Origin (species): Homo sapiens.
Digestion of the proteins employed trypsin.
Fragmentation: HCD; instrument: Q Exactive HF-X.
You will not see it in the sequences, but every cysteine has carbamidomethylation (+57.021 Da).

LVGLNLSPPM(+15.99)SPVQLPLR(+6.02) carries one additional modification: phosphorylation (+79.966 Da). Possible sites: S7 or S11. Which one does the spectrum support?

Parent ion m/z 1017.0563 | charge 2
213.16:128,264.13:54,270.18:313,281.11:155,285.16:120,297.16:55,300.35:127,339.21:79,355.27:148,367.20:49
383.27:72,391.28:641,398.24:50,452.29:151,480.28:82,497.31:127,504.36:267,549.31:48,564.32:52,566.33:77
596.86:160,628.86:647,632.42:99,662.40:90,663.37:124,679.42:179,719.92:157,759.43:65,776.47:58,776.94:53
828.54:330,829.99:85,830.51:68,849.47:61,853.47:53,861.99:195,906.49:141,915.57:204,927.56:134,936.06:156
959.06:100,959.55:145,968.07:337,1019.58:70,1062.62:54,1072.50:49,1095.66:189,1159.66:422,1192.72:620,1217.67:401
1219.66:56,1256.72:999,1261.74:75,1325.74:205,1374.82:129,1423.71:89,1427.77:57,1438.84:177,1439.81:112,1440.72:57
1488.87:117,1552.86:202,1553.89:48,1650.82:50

The modification is on S7: LVGLNLS(+79.97)PPM(+15.99)SPVQLPLR(+6.02). The ion evidence from y11^2 at 628.86, y10 at 1159.66 and y11 at 1256.72 matches a modified S7 and not a modification on S11.

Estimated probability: 99%
Assignments:
* 213.16 = b2
* 270.18 = b3
* 285.16 = int. GLN
* 339.21 = int. QLP
* 355.27 = a4
* 383.27 = b4
* 391.28 = y3
* 398.24 = int. GLNL
* 452.29 = int. QLPL
* 480.28 = b5-NH3
* 497.31 = b5
* 504.36 = y4
* 596.86 = y11-CH4SO^2
* 628.86 = y11^2
* 632.42 = y5
* 663.37 = y12-H3PO4^2
* 679.42 = b7-H3PO4
* 719.92 = y13-H3PO4^2
* 776.47 = b8-H3PO4
* 776.94 = y14-H3PO4^2
* 828.54 = y7
* 861.99 = y16-H3PO4^2
* 915.57 = y8
* 968.07 = precursor-H3PO4^2
* 1062.62 = y9
* 1095.66 = y10-CH4SO
* 1159.66 = y10
* 1192.72 = y11-CH4SO
* 1256.72 = y11
* 1325.74 = y12-H3PO4
* 1423.71 = y12
* 1552.86 = y14-H3PO4